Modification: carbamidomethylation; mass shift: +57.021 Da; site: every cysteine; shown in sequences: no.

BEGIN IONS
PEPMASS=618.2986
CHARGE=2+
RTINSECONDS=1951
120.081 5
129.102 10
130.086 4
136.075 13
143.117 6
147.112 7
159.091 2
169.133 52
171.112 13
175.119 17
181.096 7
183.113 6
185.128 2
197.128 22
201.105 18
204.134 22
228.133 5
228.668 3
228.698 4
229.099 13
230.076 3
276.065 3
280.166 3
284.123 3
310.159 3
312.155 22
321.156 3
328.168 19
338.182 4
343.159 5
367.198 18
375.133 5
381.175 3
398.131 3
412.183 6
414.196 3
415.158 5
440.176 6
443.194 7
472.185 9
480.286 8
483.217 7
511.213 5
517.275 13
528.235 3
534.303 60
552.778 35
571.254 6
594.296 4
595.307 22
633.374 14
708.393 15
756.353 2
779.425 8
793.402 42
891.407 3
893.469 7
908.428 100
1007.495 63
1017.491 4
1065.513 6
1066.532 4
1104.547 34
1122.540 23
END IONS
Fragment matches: 175.12: y1 +R | 338.18: y2 +Y | 534.30: y4 +PV | 633.37: y5 +V | 793.40: y6 +C | 908.43: y7 +D | 1007.50: y8 +V | 1104.55: y9 +P | 552.78: y9^2 | 229.10: b2 +MP | 328.17: b3 +V | 443.19: b4 +D | 321.16: y2-NH3 | 517.28: y4-NH3 | 891.41: y7-NH3 | 310.16: b3-H2O | 201.11: a2 | 169.13: int PV-CO | 197.13: int PV | 276.07: int DC | 312.16: int PVD | 375.13: int VDC | 472.19: int PVDC | 571.25: int PVDCV | 136.08: Imm-Y
Putative IDs:
#1 MPVDCVPVYR [0.99]
Chemical formula: C54H86N14O15S2 | Precursor mass error: -1.0 ppm | Cleavages seen: 8 of 9

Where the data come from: The peptides result from digestion with trypsin. For these measurements the instrument was Q Exactive HF and fragmentation was done by HCD.